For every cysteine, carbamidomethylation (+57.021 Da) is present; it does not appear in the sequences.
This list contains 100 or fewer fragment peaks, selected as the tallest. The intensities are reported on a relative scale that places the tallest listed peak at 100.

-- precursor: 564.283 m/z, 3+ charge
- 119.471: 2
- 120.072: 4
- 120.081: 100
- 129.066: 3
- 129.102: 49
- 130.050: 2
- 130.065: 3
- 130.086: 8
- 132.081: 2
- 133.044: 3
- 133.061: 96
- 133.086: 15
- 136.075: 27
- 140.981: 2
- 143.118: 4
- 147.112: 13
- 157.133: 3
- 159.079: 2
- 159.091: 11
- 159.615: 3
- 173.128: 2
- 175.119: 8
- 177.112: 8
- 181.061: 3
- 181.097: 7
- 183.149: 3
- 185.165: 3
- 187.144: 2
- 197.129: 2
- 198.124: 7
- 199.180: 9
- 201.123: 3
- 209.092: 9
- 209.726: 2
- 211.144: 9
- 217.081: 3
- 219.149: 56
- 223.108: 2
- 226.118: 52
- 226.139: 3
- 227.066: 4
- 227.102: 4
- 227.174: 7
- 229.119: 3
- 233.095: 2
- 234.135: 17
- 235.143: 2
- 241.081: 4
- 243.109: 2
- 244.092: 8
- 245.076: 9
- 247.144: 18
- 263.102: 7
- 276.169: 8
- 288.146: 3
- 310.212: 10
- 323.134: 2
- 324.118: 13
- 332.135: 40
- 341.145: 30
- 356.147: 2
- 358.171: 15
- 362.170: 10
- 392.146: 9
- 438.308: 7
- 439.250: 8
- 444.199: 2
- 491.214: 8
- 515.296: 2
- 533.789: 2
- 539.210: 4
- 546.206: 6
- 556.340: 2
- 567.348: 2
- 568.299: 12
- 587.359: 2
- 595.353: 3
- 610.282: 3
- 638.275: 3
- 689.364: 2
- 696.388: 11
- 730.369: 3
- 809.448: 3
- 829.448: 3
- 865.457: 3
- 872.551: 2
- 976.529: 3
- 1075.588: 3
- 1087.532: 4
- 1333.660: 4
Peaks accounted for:
- 133.06: y1 +N
- 358.17: y3 +PQ
- 247.14: b2 +VF
- 362.17: b3 +D
- 491.21: b4 +E
- 638.28: b5 +F
- 976.53: b8 +KPL
- 1075.59: b9 +V
- 1333.66: b11 +EE
- 243.11: y2-H2O
- 244.09: y2-NH3
- 341.15: y3-NH3
- 219.15: a2
- 183.15: int. PL-CO
- 198.12: int. PQ-CO
- 201.12: int. VE-CO
- 209.09: int. EP-H2O
- 211.14: int. PL
- 217.08: int. DE-CO
- 226.12: int. PQ
- 227.07: int. DE-H2O
- 227.10: int. EP
- 229.12: int. VE
- 245.08: int. DE
- 263.10: int. FD
- 276.17: int. FK
- 310.21: int. PLV
- 356.15: int. EEP
- 392.15: int. FDE
- 438.31: int. KPLV
- 539.21: int. FDEF
- 568.30: int. PLVEE
- 120.08: imm(F)
Ranking:
  VFDEFKPLVEEPQN: confident
Calculated mass: 1689.8250 Da
Share of listed intensity explained: 59%
Bond coverage: 8 of 13
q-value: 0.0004
Species: Homo sapiens
Precursor neutral mass: 1689.827 Da
Cleavage: one end was not made by the enzyme

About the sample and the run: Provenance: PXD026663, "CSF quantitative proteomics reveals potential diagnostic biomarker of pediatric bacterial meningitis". Origin (species): Homo sapiens. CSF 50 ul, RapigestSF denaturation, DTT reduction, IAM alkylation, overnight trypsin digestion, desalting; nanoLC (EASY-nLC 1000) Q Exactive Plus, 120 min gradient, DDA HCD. Recorded for this sample: material: cerebrospinal fluid. The digesting enzyme was trypsin. Note that fragments of known charge are reported as if singly charged.